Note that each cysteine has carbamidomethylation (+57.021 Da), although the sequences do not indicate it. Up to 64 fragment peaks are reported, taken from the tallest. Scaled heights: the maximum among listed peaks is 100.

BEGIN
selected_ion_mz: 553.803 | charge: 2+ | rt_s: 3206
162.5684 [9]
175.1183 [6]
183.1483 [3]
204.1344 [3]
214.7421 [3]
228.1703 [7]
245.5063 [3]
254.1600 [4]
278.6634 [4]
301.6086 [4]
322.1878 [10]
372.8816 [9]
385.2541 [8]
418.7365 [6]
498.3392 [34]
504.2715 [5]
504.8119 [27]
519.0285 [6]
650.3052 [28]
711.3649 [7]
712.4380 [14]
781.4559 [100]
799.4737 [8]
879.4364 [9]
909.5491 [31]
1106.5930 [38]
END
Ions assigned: {"y1 +R": 175.12, "y3 +PI": 385.25, "y4 +L": 498.34, "y6 +VD": 712.44, "y7 +S(ph)": 879.44, "y8^2+ +K": 504.27, "b2 +VK": 228.17, "y7-H3PO4": 781.46, "y8-H3PO4": 909.55, "precursor-H3PO4^2+": 504.81, "precursor": 1106.59}
Peptide call: VKS(ph)VDLPIR
Match confidence: confident
Modifications: phosphorylation on S3
Formula: C46H84N13O16P
Calculated mass: 1105.5897 Da
From protein: Heat shock 70 kDa protein 4L-like isoform X1 (LOC113060549, A0A6P6LLB4)
Order not shown by the fragments: V4-D5, P7-I8

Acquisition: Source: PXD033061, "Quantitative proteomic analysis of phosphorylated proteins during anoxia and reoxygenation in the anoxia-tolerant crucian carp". Derived from Carassius carassius. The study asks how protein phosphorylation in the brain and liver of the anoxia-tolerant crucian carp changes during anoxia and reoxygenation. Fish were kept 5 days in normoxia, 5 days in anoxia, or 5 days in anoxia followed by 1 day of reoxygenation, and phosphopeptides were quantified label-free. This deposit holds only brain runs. Sample details: material: brain; extract: phosphopeptides (TiO2 enrichment). Digestion was done with trypsin. Measured on Q Exactive.